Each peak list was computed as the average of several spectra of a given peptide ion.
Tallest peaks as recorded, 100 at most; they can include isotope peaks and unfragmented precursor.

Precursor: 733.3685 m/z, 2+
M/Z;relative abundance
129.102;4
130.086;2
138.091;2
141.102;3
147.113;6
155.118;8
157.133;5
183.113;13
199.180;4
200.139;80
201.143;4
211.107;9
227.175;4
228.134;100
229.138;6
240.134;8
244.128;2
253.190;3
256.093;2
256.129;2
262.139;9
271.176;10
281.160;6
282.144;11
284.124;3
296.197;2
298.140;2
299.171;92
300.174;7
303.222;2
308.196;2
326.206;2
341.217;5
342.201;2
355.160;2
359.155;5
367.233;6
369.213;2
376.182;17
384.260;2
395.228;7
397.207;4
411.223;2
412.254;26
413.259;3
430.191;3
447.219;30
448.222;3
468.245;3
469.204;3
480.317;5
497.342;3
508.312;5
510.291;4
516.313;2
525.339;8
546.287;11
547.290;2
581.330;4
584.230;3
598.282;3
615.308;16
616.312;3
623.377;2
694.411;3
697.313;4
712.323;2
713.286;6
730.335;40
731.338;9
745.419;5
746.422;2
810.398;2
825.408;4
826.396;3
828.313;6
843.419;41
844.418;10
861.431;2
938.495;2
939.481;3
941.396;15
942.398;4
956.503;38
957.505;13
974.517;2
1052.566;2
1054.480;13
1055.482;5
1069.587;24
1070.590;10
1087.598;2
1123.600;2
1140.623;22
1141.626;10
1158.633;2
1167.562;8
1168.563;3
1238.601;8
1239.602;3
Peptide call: NLALLLDS[Phospho]VANDK, confident
Chemical formula: C60H105N16O24P
Calculated mass: 1464.7225 Da
Bonds covered: 11 of 12
Protein match: Cytosol non-specific dipeptidase (pepD, P15288)
Species: Escherichia coli
Residues whose order the peaks leave open: N1-L2
Ion assignments:
129.102: y1-H2O
130.086: y1-NH3
147.113: y1
199.180: int. LL-CO
200.139: a2
201.143: a2 iso1
211.107: b2-NH3
227.175: int. LL
228.134: b2
229.138: b2 iso1
244.128: y2-H2O
262.139: y2
271.176: a3
281.160: b3-H2O
282.144: b3-NH3
299.171: b3
300.174: b3 iso1
342.201: int. LLD
359.155: y3-NH3
376.182: y3
384.260: a4
395.228: b4-NH3
412.254: b4
413.259: b4 iso1
430.191: y4-NH3
447.219: y4
448.222: y4 iso1
497.342: a5
508.312: b5-NH3
525.339: b5
546.287: y5
547.290: y5 iso1
615.308: y6-H3PO4
616.312: y6-H3PO4 iso1
713.286: y6
730.335: y7-H3PO4
731.338: y7-H3PO4 iso1
828.313: y7
843.419: y8-H3PO4
844.418: y8-H3PO4 iso1
941.396: y8
942.398: y8 iso1
956.503: y9-H3PO4
957.505: y9-H3PO4 iso1
1054.480: y9
1055.482: y9 iso1
1069.587: y10-H3PO4
1070.590: y10-H3PO4 iso1
1140.623: y11-H3PO4
1141.626: y11-H3PO4 iso1
1167.562: y10
1168.563: y10 iso1
1238.601: y11
1239.602: y11 iso1

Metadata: The sample derives from Escherichia coli. Fragmentation by HCD.